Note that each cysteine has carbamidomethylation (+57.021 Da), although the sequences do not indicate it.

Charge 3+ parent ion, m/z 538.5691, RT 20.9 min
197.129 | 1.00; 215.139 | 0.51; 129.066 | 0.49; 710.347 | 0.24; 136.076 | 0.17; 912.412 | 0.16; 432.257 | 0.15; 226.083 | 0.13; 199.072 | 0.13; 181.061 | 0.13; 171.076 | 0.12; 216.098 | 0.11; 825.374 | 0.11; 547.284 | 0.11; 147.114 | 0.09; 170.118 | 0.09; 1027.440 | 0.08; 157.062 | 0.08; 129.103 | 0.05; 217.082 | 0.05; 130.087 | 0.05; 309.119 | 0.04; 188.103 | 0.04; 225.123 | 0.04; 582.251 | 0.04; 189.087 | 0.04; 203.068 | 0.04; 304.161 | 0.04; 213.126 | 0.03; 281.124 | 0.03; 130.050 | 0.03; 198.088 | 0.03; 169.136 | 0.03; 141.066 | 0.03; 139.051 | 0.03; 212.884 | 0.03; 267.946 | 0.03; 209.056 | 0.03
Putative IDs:
#1 EIENTDSDYDREK (confidence 0.99)
Modified residues: none
Calculated mass: 1612.6853 Da
Precursor mass error: +0.1 ppm
Bonds covered: 7 of 12
Order not shown by the fragments: E1-T5, R11-E12
Annotated peaks:
mz,ion
129.103,y1-H2O
130.087,y1-NH3
136.076,Imm-Y
147.114,y1
215.139,a2
225.123,b2-H2O
432.257,y3
547.284,y4
710.347,y5
825.374,y6
912.412,y7
1027.440,y8

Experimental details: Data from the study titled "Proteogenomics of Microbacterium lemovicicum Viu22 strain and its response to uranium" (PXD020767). Organism(s): Microbacterium sp. LEw-1055. The sample: strain: Viu22. Proteins were digested with trypsin. Instrument = Q Exactive HF.